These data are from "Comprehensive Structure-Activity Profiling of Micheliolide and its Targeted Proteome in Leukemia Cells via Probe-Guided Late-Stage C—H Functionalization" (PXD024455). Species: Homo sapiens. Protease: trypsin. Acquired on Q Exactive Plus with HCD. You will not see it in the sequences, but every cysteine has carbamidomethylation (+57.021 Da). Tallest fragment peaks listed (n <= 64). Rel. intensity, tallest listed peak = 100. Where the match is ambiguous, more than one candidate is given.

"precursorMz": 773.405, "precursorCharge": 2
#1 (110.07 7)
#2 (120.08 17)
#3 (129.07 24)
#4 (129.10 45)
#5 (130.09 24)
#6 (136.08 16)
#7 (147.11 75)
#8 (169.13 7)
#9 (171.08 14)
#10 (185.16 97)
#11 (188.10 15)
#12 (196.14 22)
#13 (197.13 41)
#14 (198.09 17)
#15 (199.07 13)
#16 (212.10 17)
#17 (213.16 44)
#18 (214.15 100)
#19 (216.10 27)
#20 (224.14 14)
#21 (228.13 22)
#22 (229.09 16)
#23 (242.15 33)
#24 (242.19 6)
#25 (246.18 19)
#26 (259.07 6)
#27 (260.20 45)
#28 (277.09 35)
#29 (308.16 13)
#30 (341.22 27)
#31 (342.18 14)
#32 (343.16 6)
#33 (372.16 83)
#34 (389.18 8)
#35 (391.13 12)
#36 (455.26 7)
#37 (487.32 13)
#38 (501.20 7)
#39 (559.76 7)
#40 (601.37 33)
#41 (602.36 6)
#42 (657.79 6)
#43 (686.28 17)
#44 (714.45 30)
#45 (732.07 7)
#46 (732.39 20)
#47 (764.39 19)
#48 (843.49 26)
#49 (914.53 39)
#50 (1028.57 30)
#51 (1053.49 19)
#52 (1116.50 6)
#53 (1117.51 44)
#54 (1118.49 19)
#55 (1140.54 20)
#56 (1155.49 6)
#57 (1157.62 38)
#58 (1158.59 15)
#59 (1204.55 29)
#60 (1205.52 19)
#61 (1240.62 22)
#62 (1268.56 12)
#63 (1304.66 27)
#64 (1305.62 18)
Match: QIM[+15.9949]ENAEINNIIK (0.90)
Formula: C65H112N18O23S
Theoretical neutral mass: 1544.7868 Da
Precursor neutral mass: 1544.795 Da
Stretches of unproven order: Q1-I2, N10-I11
Assigned peaks:
129.10 → y_1-H2O
130.09 → y_1-NH3
147.11 → y_1
214.15 → a_2
224.14 → b_2-H2O
228.13 → internal-IN
229.09 → internal-NN
242.15 → b_2
242.19 → y_2-H2O
259.07 → internal-M[+15.9949]E-H2O
260.20 → y_2
277.09 → internal-M[+15.9949]E
341.22 → internal-NII
342.18 → internal-INN
372.16 → b_3-NH3
389.18 → b_3
391.13 → internal-M[+15.9949]EN
455.26 → internal-INNI
487.32 → y_4
501.20 → b_4-NH3
601.37 → y_5
686.28 → b_6-NH3
714.45 → y_6
764.39 → precursor-H2O++
843.49 → y_7
914.53 → y_8
1028.57 → y_9
1157.62 → y_10
1304.66 → y_11